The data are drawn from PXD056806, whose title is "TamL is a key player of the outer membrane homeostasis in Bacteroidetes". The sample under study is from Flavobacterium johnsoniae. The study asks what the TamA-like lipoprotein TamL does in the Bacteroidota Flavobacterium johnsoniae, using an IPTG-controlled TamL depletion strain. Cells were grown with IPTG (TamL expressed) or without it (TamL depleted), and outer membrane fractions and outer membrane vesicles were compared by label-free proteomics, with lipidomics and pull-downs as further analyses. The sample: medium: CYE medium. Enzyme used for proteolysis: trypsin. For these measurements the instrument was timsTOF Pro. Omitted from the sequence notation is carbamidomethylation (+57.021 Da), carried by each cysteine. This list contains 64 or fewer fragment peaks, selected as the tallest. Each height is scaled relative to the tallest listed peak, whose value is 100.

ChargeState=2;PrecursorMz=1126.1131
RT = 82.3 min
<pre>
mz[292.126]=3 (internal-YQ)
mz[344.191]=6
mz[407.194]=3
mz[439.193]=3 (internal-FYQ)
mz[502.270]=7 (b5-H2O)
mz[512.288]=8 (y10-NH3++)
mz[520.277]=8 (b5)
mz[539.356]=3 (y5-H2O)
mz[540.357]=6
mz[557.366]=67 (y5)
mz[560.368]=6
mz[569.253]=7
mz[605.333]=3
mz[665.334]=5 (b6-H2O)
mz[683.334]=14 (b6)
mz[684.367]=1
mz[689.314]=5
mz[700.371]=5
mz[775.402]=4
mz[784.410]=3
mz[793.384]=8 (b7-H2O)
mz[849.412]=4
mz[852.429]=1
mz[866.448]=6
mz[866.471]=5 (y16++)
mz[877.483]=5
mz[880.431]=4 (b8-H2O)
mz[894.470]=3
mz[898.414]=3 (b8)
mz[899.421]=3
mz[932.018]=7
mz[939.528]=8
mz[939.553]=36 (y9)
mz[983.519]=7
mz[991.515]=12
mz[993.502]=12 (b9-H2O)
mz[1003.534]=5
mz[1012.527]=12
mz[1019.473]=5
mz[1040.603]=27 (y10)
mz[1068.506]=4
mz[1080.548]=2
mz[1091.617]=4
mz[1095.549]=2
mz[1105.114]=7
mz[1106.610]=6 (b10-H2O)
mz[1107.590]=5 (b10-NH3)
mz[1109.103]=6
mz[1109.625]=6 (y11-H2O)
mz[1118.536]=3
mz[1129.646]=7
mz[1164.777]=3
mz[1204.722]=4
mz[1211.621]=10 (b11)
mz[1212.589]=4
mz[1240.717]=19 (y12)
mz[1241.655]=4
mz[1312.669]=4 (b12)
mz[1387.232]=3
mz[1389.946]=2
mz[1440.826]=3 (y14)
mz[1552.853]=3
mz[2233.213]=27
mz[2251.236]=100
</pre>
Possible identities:
- ASITFYQSLLSTPDGLPLLSK (0.90)
PTMs: none; Matched intensity: 46%; Backbone bonds with an ion: 8 of 20; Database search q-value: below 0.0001; Neutral mass: 2250.212 Da